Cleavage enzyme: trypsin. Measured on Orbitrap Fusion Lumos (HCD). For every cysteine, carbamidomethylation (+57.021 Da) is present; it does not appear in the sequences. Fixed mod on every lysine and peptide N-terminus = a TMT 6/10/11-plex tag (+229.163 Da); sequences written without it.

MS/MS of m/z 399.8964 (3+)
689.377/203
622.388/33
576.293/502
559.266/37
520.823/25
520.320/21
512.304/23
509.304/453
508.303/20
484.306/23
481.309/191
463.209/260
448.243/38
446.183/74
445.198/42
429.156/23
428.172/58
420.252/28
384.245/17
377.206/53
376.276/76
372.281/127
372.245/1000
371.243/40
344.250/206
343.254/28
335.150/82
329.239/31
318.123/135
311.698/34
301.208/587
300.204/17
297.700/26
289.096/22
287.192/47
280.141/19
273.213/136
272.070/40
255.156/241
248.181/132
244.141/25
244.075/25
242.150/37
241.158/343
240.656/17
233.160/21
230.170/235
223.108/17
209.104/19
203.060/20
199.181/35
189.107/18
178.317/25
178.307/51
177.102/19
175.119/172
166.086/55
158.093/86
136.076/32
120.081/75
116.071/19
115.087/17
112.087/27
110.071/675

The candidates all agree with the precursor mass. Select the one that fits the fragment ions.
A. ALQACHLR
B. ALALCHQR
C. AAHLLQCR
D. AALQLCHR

C, i.e. AAHLLQCR. Matched ions (b and y): 2 for A, 2 for B, 11 for C and 3 for D.

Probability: 99%
Ions assigned: 175.12 y1, 335.15 y2, 463.21 y3, 576.29 y4, 689.38 y5, 301.21 b1, 372.25 b2, 509.30 b3, 255.16 b3^2+, 622.39 b4, 311.70 b4^2+, 158.09 y1-NH3, 318.12 y2-NH3, 445.20 y3-H2O, 446.18 y3-NH3, 559.27 y4-NH3, 273.21 a1, 344.25 a2, 481.31 a3, 209.10 internal AH, 242.15 internal LQ, 289.10 internal QC, 110.07 H immonium, 112.09 R-NH3 immonium, 230.17 cleaved tag